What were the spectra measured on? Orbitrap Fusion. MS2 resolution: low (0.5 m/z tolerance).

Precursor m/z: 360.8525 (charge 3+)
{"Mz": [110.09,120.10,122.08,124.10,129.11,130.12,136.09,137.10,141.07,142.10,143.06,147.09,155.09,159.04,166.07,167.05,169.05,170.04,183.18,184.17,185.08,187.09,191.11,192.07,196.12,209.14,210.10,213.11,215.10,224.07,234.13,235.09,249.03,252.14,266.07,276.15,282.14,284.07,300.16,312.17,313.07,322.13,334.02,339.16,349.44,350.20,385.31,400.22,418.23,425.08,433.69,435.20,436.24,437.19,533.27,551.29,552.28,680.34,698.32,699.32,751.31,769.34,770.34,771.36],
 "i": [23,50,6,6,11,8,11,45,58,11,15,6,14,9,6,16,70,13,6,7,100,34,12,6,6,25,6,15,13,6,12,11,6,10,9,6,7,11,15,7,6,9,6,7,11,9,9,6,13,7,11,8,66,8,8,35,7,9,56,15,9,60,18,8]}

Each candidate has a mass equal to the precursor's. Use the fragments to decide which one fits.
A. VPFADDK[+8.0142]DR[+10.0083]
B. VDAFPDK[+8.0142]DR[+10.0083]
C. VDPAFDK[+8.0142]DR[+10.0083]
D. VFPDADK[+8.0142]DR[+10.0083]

It is C, VDPAFDK[+8.0142]DR[+10.0083]. A count of matched b and y ions gives 6 for A, 7 for B, 12 for C and 5 for D.

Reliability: very high, 99%
Annotation: y1 185.08, y2 300.16, y3 436.24, y4 551.29, y4^2 276.15, y5 698.32, y6 769.34, y6^2 385.31, y7^2 433.69, b2 215.10, b3 312.17, b5^2 266.07, y1-H2O 167.05, y2-H2O 282.14, y3-H2O 418.23, y4-H2O 533.27, y5-H2O 680.34, b4-H2O^2 183.18, a2 187.09, imm(F) 120.10, y3 M+1 437.19, y4 M+1 552.28, y5 M+1 699.32, y6 M+1 770.34